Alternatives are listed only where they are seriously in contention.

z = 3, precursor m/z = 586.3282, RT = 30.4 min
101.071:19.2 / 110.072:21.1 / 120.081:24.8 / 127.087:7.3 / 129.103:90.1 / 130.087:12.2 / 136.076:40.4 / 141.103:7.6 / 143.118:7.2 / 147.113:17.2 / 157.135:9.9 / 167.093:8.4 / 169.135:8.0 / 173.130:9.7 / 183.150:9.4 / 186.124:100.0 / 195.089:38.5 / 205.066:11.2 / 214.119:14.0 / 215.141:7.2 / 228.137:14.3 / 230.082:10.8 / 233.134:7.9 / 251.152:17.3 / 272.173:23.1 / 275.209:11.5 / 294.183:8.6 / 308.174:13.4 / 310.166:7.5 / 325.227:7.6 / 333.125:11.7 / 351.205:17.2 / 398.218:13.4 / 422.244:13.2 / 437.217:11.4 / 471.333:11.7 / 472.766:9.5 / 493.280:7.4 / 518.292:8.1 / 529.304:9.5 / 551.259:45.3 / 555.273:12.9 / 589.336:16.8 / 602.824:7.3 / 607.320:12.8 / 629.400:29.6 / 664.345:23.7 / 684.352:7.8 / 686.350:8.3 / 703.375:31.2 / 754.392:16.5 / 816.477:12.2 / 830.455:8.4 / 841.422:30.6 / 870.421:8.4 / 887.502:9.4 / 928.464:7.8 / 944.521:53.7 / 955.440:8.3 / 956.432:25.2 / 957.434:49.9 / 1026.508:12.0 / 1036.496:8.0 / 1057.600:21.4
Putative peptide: LHFLASSGDSISAPVKK
Posterior probability: 0.99
Mods: none; Molecular formula: C79H129N21O24; Error: +6.2 ppm; Backbone bonds with an ion: 8 of 16; From protein: Mitochondrial inner membrane i-AAA protease supercomplex subunit MGR1 (MGR1, P25573); Location: 321-337; Measured neutral mass: 1755.963 Da; Order not shown by the fragments: L1-H2, L4-G8, S10-I11, S12-A13, P14-V15
Interpreted peaks:
110.072	H immonium
120.081	F immonium
129.103	y1-H2O
130.087	y1-NH3
147.113	y1
251.152	b2
275.209	y2
398.218	b3
471.333	y4
472.766	y9²⁺
629.400	y6
928.464	b9

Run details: Sample organism: Saccharomyces cerevisiae. The sample: material: mitochondria; genotype: fmp40 deletion; method: Orbitrap Exploris 480, DDA positive mode. For digestion, trypsin was used. MS/MS fragmentation: HCD.